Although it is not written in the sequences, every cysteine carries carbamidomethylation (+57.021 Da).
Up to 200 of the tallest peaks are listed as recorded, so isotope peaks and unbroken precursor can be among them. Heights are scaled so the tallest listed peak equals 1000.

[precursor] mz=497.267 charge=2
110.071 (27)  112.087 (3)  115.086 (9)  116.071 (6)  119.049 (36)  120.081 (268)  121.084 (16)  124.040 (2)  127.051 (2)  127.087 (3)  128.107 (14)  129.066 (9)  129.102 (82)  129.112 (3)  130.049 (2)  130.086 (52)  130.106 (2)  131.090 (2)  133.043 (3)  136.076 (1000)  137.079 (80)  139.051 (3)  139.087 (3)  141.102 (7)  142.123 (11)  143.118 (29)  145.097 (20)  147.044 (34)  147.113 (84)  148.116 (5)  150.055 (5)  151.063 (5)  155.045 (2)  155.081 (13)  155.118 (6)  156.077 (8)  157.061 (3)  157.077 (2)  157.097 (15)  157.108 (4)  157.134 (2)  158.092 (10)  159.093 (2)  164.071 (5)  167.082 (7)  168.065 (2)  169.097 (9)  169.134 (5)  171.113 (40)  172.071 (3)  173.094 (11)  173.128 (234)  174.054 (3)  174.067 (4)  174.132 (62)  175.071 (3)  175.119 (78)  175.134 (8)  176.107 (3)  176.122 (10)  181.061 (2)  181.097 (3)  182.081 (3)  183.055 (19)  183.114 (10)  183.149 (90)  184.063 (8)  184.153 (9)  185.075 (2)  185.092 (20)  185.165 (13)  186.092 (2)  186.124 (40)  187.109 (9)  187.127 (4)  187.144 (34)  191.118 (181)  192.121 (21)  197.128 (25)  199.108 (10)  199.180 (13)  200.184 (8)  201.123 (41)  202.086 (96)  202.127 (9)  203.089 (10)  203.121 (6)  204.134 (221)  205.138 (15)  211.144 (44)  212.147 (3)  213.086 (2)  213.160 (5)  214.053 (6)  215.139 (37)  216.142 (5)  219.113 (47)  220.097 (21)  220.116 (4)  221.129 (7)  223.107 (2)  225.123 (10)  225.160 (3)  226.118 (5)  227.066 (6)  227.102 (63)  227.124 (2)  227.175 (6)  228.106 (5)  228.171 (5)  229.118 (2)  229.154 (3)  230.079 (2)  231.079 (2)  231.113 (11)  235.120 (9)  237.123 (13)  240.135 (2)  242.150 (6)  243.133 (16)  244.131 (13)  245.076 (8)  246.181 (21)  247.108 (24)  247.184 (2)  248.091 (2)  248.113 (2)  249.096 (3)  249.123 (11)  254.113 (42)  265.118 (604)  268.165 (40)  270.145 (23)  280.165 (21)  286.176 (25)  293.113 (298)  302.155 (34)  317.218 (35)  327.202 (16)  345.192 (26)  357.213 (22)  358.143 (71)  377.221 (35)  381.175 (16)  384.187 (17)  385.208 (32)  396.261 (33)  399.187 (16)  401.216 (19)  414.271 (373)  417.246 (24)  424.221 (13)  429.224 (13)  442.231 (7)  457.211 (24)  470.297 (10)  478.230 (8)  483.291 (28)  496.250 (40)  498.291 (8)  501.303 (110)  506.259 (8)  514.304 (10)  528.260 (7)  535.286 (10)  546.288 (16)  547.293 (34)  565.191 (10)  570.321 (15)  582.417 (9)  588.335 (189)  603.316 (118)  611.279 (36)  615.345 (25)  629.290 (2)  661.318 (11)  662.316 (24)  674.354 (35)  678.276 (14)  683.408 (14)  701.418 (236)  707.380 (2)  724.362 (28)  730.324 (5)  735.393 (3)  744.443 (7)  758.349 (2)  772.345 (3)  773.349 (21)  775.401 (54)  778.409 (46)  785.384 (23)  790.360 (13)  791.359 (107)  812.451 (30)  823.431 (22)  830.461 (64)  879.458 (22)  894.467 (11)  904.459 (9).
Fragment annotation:
129.102 → y1-H2O
130.086 → y1-NH3
131.090 → y1-NH3 iso1
136.076 → immonium Y
137.079 → immonium Y iso1
143.118 → internal IG-CO
147.113 → y1
148.116 → y1 iso1
157.061 → internal SS-H2O
157.097 → internal SP-CO
167.082 → internal SP-H2O
171.113 → internal IG
173.128 → internal IS-CO
174.132 → internal IS-CO iso1
175.071 → internal SS
175.134 → internal IS-CO iso2
183.114 → internal IS-H2O
183.149 → internal PI-CO
184.153 → internal PI-CO iso1
185.092 → internal SP
186.124 → y2-H2O
187.109 → y2-NH3
187.127 → y2-H2O iso1
201.123 → internal IS
202.127 → internal IS iso1
204.134 → y2
205.138 → y2 iso1
211.144 → internal PI
212.147 → internal PI iso1
215.139 → internal EI-CO
216.142 → internal EI-CO iso1
225.123 → internal EI-H2O
242.150 → y5-H2O++
243.133 → internal EI
265.118 → a2
268.165 → internal PIG
293.113 → b2
317.218 → y3
385.208 → internal ISSP
396.261 → y4-H2O
414.271 → y4
483.291 → y5-H2O
501.303 → y5
570.321 → y6-H2O
588.335 → y6
683.408 → y7-H2O
701.418 → y7
812.451 → y8-H2O
830.461 → y8
Ranking:
* YEISSPIGK | 0.99
Monoisotopic mass: 992.5179 Da
Explained intensity: 62%
Bonds covered: 8 of 8
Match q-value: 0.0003

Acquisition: The study's record names Spodoptera frugiperda and Trichoplusia ni. Protease: trypsin. Note that fragments of known charge are reported as if singly charged.